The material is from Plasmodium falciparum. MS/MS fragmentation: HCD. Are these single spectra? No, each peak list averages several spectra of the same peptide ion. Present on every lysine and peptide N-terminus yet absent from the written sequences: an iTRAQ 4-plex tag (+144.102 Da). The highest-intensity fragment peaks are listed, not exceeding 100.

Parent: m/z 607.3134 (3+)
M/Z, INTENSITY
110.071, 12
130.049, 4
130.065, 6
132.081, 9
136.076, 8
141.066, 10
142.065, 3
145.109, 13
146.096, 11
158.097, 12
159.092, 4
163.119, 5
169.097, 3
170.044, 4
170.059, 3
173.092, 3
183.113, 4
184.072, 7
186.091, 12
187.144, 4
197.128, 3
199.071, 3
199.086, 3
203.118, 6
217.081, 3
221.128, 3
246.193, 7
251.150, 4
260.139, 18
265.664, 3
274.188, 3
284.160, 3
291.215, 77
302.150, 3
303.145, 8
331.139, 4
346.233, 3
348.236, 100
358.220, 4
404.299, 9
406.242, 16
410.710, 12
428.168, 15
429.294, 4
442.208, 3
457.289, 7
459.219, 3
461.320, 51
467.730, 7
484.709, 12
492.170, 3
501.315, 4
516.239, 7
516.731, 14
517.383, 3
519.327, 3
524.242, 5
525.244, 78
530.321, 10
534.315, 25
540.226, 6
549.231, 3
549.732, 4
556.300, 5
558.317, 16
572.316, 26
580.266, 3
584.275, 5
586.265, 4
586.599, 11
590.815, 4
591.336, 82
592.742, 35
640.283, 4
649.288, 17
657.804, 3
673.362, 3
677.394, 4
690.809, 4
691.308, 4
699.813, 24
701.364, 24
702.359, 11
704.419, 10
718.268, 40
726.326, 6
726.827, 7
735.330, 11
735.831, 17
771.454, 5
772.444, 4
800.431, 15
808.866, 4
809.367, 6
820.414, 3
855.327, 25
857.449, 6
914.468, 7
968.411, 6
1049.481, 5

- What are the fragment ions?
  291.215 (y1), 348.236 (y2), 461.320 (y3), 771.454 (y5), 558.317 (b3), 820.414 (b5), 410.710 (b5^2+), 467.730 (b6^2+), 1049.481 (b7), 525.244 (b7^2+), 274.188 (y1-NH3), 459.219 (b6-NH3^2+), 516.239 (b7-H2O^2+), 516.731 (b7-NH3^2+), 530.321 (a3), 492.170 (internal-FDND), 110.071 (imm. H), 136.076 (imm. Y), 145.109 (intact tag)

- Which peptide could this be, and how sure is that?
  IYHFDNDYFIGK
Est. probability: 0.99

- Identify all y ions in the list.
  y1, y2, y3 and y5.

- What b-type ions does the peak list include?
  b3, b5, b6 and b7.

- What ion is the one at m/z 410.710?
  m/z 410.710 is due to b5^2+, that is, the first 5 residues (IYHFD), charge 2+.